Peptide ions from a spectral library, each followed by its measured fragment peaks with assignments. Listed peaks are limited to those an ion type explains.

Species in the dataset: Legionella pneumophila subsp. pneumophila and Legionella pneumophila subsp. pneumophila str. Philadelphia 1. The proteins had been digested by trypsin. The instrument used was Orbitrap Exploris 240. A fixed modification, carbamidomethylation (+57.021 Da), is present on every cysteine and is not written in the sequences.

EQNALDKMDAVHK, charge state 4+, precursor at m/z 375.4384
129.10 100 y1-H2O
130.09 15 y1-NH3
147.11 33 y1
227.64 14 y4^2+
240.10 24 b2-H2O
266.16 29 y2-H2O
284.17 43 y2
354.14 26 b3-H2O
366.21 13 y3-NH3
414.72 14 y7^2+
472.24 31 y8^2+
569.30 30 y5
700.34 31 y6
Probability: 99%

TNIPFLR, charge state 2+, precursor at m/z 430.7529
120.08 7 imm F
158.09 2 y1-NH3
175.12 23 y1
188.10 11 a2
198.09 4 b2-H2O
199.07 8 b2-NH3
216.10 100 b2
217.13 4 internal-PF-CO
245.13 7 internal-PF
266.67 5 y4^2+
271.18 5 y2-NH3
288.20 3 y2
358.21 2 internal-IPF
435.27 8 y3
515.30 6 y4-NH3
532.32 68 y4
645.41 6 y5
Probability: 99%

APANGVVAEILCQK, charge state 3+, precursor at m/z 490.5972
129.10 10 y1-H2O
133.04 13 imm C(cam)
169.10 8 b2
201.09 22 internal-AE
240.13 12 b3
257.16 12 y2-H2O
258.14 21 y2-NH3
275.17 19 y2
283.14 11 internal-PAN
289.10 20 internal-CQ
340.16 11 internal-PANG
418.18 12 y3-NH3
435.20 76 y3
439.23 14 internal-PANGV
482.27 17 a6
493.24 23 b6-NH3
510.27 27 b6
548.29 100 y4
592.31 16 b7-NH3
609.33 27 b7
661.37 55 y5
680.38 12 b8
772.40 12 y6-H2O
790.41 32 y6
809.42 15 b9
861.45 25 y7
Probability: 99%